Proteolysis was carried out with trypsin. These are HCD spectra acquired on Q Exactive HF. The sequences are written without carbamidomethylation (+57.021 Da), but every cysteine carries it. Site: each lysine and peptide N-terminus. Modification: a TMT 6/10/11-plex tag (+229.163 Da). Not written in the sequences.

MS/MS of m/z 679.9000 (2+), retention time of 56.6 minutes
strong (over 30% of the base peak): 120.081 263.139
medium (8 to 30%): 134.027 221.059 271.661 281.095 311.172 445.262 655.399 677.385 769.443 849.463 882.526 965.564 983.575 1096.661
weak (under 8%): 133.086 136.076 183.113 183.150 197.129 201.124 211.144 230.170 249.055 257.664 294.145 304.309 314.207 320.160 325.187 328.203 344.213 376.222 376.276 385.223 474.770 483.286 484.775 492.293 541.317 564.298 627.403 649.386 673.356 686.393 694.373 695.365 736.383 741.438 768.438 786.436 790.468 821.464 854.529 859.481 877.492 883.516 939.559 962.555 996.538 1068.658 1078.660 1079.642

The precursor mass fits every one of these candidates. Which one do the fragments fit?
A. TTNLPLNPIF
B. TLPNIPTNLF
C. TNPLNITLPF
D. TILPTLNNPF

C, which is TNPLNITLPF. The b and y ions that match come to 2 for A, 1 for B, 8 for C and 2 for D.

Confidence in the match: high, 99%
Fragment assignments: 263.14 [y2]; 120.08 [imm F]; 769.44 [b5]; 445.26 [b2]; 983.58 [b7]; 655.40 [b4]; 965.56 [b7-H2O]; 882.53 [b6]; 1096.66 [b8]; 230.17 [cleaved tag]; 183.15 [int(PL-CO)]; 1079.64 [b8-NH3]; 854.53 [a6]; 627.40 [a4]; 211.14 [int(PL)]; 325.19 [int(NPL)]; 1068.66 [a8]; 686.39 [y6-H2O]; 376.22 [y3]